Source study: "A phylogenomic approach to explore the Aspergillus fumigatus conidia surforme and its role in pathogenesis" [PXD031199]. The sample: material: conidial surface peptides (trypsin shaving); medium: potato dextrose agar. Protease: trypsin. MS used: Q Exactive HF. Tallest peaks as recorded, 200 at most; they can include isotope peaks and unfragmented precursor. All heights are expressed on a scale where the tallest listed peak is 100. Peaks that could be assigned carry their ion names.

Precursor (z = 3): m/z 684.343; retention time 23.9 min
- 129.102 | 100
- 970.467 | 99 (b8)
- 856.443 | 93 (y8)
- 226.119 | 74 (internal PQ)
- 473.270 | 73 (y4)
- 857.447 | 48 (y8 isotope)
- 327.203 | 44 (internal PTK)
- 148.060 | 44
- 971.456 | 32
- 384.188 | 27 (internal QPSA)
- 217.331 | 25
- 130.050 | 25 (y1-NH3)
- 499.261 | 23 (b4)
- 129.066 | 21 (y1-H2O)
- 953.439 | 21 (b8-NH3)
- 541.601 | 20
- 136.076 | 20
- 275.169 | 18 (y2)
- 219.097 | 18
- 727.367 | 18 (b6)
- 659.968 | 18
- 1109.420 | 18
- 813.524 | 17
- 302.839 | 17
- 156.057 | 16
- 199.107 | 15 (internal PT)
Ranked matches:
  VRQDVEENPQPSAQPTKQ	90%
Modifications: none; Formula: C85H139N27O32; Matched intensity: 63%; Residues the ladder does not order: V1-D4, V5-E6, E7-N8, P9-Q10, P11-Q14, P15-T16, K17-Q18